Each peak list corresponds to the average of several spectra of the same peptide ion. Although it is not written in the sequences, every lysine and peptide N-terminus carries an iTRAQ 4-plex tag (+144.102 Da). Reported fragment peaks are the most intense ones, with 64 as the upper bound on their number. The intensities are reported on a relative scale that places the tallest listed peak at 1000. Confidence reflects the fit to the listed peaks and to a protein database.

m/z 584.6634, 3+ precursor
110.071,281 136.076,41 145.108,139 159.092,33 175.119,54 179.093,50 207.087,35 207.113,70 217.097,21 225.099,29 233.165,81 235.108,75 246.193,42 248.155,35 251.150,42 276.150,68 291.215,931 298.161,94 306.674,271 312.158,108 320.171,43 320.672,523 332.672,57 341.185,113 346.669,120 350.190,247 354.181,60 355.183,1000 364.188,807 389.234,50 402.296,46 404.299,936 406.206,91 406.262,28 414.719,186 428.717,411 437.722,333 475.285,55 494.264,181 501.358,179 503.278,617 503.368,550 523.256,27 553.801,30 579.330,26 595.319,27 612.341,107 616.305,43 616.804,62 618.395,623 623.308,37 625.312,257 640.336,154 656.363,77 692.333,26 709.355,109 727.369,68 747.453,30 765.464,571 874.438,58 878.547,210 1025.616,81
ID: MLNHSFLFDVLK - 99%
Modified residues: only the fixed ones
Annotation: 110.071 imm H, 145.108 cleaved tag, 207.087 internal-HS-H2O, 207.113 internal-SF-CO, 217.097 internal-SF-H2O, 225.099 internal-HS, 235.108 internal-SF, 248.155 a1, 276.150 b1, 291.215 y1, 312.158 b4-NH3++, 320.672 b4++, 355.183 b5-H2O++, 364.188 b5++, 389.234 b2, 404.299 y2, 428.717 b6-H2O++, 437.722 b6++, 475.285 a3, 494.264 b7++, 503.278 b3, 503.368 y3, 523.256 internal-FLFD, 612.341 a4, 616.305 b9-H2O++, 616.804 b9-NH3++, 618.395 y4, 623.308 b4-NH3, 625.312 b9++, 640.336 b4, 709.355 b5-H2O, 727.369 b5, 747.453 y5-H2O, 765.464 y5, 874.438 b6, 878.547 y6, 1025.616 y7

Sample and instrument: The sample was taken from Plasmodium falciparum. Fragmentation by HCD.